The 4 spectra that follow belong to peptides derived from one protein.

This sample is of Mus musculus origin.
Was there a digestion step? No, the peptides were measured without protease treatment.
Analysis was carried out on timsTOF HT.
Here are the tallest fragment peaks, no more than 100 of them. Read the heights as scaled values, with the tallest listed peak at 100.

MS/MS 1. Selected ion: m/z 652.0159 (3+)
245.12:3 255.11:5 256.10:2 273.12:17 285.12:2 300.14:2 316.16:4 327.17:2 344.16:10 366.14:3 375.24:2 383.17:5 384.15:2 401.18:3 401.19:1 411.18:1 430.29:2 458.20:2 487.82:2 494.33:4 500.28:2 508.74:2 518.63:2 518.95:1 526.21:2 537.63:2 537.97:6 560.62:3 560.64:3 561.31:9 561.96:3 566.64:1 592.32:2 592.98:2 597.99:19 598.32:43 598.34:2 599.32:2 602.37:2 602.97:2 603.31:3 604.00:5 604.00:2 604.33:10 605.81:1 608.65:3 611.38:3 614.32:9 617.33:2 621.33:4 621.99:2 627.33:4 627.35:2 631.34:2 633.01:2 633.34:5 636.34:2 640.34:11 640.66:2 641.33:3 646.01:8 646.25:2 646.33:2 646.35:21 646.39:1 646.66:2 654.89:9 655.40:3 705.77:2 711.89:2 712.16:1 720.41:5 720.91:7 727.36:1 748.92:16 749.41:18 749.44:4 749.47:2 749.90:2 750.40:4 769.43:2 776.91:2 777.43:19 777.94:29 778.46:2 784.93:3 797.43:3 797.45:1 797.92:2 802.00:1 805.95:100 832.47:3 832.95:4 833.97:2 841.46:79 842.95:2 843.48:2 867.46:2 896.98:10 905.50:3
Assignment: GSQAGGGMSSFKTRVKSRI (firm)
Ions assigned:
m/z 245.12: a3
m/z 255.11: b3-H2O
m/z 273.12: b3
m/z 316.16: a4
m/z 344.16: b4
m/z 375.24: y3
m/z 383.17: b5-H2O
m/z 384.15: b5-NH3
m/z 401.18: b5
m/z 458.20: b6
m/z 494.33: y8(2+)
m/z 561.31: y16(3+)
m/z 602.37: y10-H2O(2+)
m/z 604.00: y17(3+)
m/z 604.33: y17(3+) 13C
m/z 611.38: y10(2+)
m/z 633.01: y18(3+)
m/z 646.01: parent-H2O(3+)
m/z 646.25: b8
m/z 646.33: parent-NH3(3+)
m/z 654.89: y11(2+)
m/z 711.89: y12-NH3(2+)
m/z 720.41: y12(2+)
m/z 720.91: y12(2+) 13C
m/z 748.92: y13(2+)
m/z 777.43: y14(2+)
m/z 777.94: y14(2+) 13C
m/z 797.43: y15-NH3(2+)
m/z 805.95: y15(2+)
m/z 832.47: y16-H2O(2+)
m/z 832.95: y16-NH3(2+)
m/z 841.46: y16(2+)
m/z 896.98: y17-NH3(2+)
m/z 905.50: y17(2+)

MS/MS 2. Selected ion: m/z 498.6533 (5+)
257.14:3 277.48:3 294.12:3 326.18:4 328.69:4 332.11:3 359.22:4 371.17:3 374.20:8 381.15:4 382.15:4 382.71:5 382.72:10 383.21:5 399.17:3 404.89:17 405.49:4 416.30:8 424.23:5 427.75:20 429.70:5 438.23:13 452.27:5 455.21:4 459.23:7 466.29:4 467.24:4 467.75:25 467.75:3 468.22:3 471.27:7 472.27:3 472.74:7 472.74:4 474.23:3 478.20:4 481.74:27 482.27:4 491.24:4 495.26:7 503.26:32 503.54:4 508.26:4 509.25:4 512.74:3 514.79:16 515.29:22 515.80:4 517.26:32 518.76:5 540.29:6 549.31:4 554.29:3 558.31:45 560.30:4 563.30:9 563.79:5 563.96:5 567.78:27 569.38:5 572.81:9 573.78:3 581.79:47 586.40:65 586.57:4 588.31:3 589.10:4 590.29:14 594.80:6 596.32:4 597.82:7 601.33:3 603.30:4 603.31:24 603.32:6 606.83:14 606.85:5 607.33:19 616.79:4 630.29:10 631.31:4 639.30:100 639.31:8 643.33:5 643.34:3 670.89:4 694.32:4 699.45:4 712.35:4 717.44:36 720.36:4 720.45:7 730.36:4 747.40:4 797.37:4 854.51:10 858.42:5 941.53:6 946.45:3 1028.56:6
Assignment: ARERFSQSAEDPSSSHMGIKIR (firm)
Ions assigned:
m/z 257.14: b4(2+)
m/z 359.22: y6(2+)
m/z 374.20: b6(2+)
m/z 404.89: y11(3+)
m/z 416.30: y3
m/z 427.75: y7(2+)
m/z 438.23: b7(2+)
m/z 471.27: y8(2+)
m/z 472.74: b8-H2O(2+)
m/z 481.74: b8(2+)
m/z 508.26: b9-H2O(2+)
m/z 514.79: y9(2+)
m/z 517.26: b9(2+)
m/z 549.31: y10-H2O(2+)
m/z 558.31: y10(2+)
m/z 569.38: y5-NH3
m/z 581.79: b10(2+)
m/z 586.40: y5
m/z 597.82: y11-H2O(2+)
m/z 606.83: y11(2+)
m/z 607.33: y11(2+) 13C
m/z 630.29: b11-H2O(2+)
m/z 639.30: b11(2+)
m/z 643.33: b5-NH3
m/z 717.44: y6
m/z 720.36: y13-NH3(2+)
m/z 730.36: b6-NH3
m/z 747.40: b6
m/z 854.51: y7
m/z 858.42: b7-NH3
m/z 941.53: y8
m/z 1028.56: y9

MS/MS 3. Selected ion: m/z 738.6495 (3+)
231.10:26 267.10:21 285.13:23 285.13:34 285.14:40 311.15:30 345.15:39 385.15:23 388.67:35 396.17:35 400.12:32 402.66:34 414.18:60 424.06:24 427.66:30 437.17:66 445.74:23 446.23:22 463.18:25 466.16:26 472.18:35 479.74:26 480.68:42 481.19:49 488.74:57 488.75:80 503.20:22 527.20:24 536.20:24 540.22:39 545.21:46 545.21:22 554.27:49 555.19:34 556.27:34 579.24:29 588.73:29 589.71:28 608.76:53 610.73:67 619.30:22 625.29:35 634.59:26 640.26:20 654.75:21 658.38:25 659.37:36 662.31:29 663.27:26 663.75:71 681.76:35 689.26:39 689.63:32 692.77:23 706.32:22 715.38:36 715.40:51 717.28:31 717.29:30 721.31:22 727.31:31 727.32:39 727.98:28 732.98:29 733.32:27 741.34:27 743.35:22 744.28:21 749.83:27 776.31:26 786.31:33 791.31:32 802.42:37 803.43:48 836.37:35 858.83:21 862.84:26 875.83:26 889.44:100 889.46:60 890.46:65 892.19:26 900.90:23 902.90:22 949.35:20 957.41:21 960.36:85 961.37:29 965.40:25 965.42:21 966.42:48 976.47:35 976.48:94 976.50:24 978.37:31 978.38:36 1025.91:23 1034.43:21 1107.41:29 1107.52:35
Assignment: FHEESSSSSEMSSSGGHFGLK (firm)
Ions assigned:
m/z 285.13: b2
m/z 402.66: b7(2+)
m/z 414.18: b3
m/z 437.17: b8-H2O(2+)
m/z 479.74: y10-H2O(2+)
m/z 480.68: b9-H2O(2+)
m/z 488.74: y10(2+)
m/z 545.21: b10-H2O(2+)
m/z 554.27: y11(2+)
m/z 610.73: b11-H2O(2+)
m/z 658.38: y6
m/z 662.31: y13(2+)
m/z 689.63: y20(3+)
m/z 715.38: y7
m/z 717.29: b6
m/z 732.98: parent-NH3(3+)
m/z 786.31: b7-H2O
m/z 802.42: y8
m/z 836.37: y17(2+)
m/z 875.83: b17(2+)
m/z 889.44: y9
m/z 900.90: y18(2+)
m/z 960.36: b9-H2O
m/z 965.42: y19(2+)
m/z 976.48: y10
m/z 978.38: b9
m/z 1034.43: b20(2+)
m/z 1107.41: b10
m/z 1107.52: y11

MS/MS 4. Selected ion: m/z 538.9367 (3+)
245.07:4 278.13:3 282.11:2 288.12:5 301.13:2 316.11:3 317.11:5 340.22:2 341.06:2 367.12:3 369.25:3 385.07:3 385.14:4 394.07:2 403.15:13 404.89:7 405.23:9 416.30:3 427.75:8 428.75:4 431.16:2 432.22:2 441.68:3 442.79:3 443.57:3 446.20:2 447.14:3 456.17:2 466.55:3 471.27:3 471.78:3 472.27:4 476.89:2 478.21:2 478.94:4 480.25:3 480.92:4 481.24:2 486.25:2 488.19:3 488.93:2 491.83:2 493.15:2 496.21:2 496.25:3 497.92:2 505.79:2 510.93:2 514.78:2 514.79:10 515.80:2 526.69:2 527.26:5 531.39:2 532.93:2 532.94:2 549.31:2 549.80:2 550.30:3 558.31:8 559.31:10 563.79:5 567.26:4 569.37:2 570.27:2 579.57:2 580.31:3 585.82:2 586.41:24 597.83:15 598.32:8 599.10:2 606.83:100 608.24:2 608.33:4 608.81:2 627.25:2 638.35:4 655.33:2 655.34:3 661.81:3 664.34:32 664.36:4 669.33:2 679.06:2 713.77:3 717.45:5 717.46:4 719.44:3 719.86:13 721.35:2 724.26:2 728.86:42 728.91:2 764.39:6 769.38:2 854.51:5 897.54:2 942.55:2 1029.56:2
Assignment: SAEDPSSSHMGIKIR (firm)
Ions assigned:
m/z 288.12: b3
m/z 316.11: int. AED
m/z 385.14: b4-H2O
m/z 403.15: b4
m/z 416.30: y3
m/z 427.75: y7(2+)
m/z 471.27: y8(2+)
m/z 486.25: y13(3+)
m/z 505.79: y9-H2O(2+)
m/z 514.79: y9(2+)
m/z 532.93: parent-H2O(3+)
m/z 549.80: y10-NH3(2+)
m/z 550.30: y10-NH3(2+) 13C
m/z 558.31: y10(2+)
m/z 569.37: y5-NH3
m/z 586.41: y5
m/z 597.83: y11-H2O(2+)
m/z 598.32: y11-NH3(2+)
m/z 606.83: y11(2+)
m/z 655.34: y12-H2O(2+)
m/z 664.34: y12(2+)
m/z 717.45: y6
m/z 719.86: y13-H2O(2+)
m/z 728.86: y13(2+)
m/z 764.39: y14(2+)
m/z 854.51: y7

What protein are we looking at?
Seminal vesicle secretory protein 5 (Svs5, P30933).

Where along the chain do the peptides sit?
ARERFSQSAEDPSSSHMGIKIR (22-43), SAEDPSSSHMGIKIR (29-43), FHEESSSSSEMSSSGGHFGLK (79-99), GSQAGGGMSSFKTRVKSRI (102-120).

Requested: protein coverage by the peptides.
51% (62 of 122 residues).